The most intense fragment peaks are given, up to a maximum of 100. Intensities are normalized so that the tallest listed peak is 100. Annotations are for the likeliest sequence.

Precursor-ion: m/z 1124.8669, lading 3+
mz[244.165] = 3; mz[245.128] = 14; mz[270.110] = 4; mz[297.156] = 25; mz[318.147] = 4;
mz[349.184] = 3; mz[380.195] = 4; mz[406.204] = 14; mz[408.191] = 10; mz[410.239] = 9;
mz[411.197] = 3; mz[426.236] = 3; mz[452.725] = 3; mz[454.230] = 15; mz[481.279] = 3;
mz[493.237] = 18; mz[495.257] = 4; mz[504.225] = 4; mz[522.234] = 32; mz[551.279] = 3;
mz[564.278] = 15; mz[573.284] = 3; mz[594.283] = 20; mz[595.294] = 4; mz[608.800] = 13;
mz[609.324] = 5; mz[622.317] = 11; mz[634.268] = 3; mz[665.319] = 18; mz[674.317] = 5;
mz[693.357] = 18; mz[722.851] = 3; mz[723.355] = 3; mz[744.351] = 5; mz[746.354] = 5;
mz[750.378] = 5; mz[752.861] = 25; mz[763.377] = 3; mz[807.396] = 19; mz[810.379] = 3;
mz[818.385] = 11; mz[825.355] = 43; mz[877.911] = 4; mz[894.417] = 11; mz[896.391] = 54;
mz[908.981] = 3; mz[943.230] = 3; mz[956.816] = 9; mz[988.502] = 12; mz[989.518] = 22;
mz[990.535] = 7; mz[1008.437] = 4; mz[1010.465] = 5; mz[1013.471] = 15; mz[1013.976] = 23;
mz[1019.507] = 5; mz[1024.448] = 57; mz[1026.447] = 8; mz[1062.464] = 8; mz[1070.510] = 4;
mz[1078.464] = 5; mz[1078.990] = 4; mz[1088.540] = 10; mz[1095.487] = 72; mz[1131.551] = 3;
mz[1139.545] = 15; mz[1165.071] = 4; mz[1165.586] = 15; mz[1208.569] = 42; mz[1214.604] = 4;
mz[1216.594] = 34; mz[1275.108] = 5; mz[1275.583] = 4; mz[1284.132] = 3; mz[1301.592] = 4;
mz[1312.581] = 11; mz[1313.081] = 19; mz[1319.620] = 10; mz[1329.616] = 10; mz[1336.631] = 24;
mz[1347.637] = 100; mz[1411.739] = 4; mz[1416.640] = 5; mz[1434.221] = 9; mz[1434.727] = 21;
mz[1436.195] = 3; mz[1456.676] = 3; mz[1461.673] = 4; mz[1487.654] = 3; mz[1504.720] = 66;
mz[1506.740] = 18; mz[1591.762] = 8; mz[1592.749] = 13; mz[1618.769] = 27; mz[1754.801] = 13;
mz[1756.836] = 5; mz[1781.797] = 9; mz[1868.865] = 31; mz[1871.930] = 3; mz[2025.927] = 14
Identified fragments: 245.128 (y2-NH3), 270.110 (internal PGD), 297.156 (internal PAQ), 349.184 (y3), 406.204 (y4), 408.191 (internal PFY), 410.239 (internal PAQL), 411.197 (internal NPAQ), 426.236 (a5), 454.230 (b5), 481.279 (internal PAQLA), 493.237 (y5), 522.234 (internal PFYN), 551.279 (b6), 594.283 (y6), 622.317 (b7), 665.319 (y7), 693.357 (b8), 744.351 (y15-NH3^2), 750.378 (b9), 752.861 (y15^2), 807.396 (b10), 825.355 (y8), 896.391 (y9), 1013.471 (y19^2), 1013.976 (y19^2 iso1), 1024.448 (y10), 1078.464 (y11-NH3), 1078.990 (y20^2), 1088.540 (b13), 1095.487 (y11), 1208.569 (y12), 1216.594 (b15), 1319.620 (y13-NH3), 1329.616 (b16-H2O), 1336.631 (y13), 1347.637 (b16), 1504.720 (y15), 1591.762 (b18), 1618.769 (y16), 1754.801 (b19), 1868.865 (b20), 2025.927 (y19)
Sequence: APGDLPAAGGPPSGAMPFYNPAQLAQAC[Carbamidomethyl]ATSGSSR
ID confidence: 0.95
Formula: C144H222N42O48S2 | Share of listed intensity explained: 71% | Bond coverage: 23 of 34 | Protein: Protein transport protein Sec16A (SEC16A, O15027) | Observed mass: 3371.579 Da

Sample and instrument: The origin of the sample is Homo sapiens. Sample conditions: strain: HEK293T; material: cells. Fragmentation method: HCD.